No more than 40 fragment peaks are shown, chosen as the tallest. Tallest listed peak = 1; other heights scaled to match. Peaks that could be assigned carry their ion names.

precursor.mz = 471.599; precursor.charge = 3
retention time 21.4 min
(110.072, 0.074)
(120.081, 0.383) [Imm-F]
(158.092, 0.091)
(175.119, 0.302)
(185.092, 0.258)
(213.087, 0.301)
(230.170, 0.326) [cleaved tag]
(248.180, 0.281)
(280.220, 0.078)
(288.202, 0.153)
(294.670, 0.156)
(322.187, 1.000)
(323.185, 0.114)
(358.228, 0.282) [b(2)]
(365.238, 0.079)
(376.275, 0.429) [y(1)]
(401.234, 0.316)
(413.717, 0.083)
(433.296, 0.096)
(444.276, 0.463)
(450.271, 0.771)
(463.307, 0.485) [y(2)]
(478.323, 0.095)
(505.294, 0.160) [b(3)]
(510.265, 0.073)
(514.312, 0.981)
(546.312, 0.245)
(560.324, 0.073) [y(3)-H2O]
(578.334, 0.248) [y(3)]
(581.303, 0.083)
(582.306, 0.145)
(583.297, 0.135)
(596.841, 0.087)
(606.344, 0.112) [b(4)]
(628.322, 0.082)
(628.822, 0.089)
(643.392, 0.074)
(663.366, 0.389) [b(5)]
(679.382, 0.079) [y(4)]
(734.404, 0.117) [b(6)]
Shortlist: {"(+229.16)-GAFTGATDSK(+229.16)": "very strong, 99%"}
PTMs: a TMT 6/10/11-plex tag on the N-terminus and a TMT 6/10/11-plex tag on K10 | Elemental formula: C56[13C]8H103N13[15N]2O20 | Bond coverage: 8 of 9 | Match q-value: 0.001 | From protein: GAF domain-containing protein (DQK91_03645, A0A6P1ZNC3) | Protein positions: 273-282 | Precursor neutral mass: 1411.775 Da | Order not fixed by the main ion series: G1-A2

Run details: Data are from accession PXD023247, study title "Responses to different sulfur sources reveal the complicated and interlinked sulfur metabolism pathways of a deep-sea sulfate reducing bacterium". The sample is from Oceanidesulfovibrio marinus. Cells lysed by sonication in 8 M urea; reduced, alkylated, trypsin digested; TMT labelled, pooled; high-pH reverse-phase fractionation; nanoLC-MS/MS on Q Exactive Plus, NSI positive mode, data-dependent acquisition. Sample details: run type: fraction series; strain: CS1; material: cells. Protein digestion was performed with trypsin. Acquired on Q Exactive Plus with HCD.